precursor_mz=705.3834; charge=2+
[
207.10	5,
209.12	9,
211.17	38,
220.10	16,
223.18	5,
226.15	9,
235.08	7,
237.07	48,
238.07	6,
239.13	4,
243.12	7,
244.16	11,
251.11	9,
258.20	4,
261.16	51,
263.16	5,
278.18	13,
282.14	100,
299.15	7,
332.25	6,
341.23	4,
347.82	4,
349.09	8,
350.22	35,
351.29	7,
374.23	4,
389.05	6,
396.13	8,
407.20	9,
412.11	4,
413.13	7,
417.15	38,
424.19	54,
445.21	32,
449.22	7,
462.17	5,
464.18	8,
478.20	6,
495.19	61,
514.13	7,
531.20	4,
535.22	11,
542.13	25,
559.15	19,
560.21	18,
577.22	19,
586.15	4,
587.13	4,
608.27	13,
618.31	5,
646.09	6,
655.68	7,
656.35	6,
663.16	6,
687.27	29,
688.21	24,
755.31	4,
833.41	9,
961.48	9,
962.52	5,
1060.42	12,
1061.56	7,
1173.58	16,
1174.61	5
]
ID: VHLVQAVQAGMEK
Match probability: 99%
Mods: none | Intensity explained: 30% | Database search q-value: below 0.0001 | Protein match: HTH-type transcriptional regulator SlrR (slrR, P71049) | Species: Bacillus subtilis | Observed mass: 1408.752 Da
Labelled peaks: 209.12 is a2+, 220.10 is b2-NH3+, 237.07 is b2+, 258.20 is y2-H2O+, 350.22 is b3+, 351.29 is b3+ iso1, 389.05 is y3-H2O+, 407.20 is y3+, 417.15 is y8++, 449.22 is b4+, 464.18 is y4+, 535.22 is y5+, 577.22 is b5+, 833.41 is y8+, 961.48 is y9+, 962.52 is y9+ iso1, 1060.42 is y10+, 1061.56 is y10+ iso1, 1173.58 is y11+, 1174.61 is y11+ iso1

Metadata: In terms of species, the sample is from Bacillus subtilis subsp. subtilis NCIB 3610 = ATCC 6051 = DSM 10. The sample: strain: NCIB 3610; material: pellicle biofilm cells; time: 32 h. For digestion, trypsin was used. Ions fragmented via HCD. Low-resolution MS/MS; allow 0.5 m/z on fragment masses.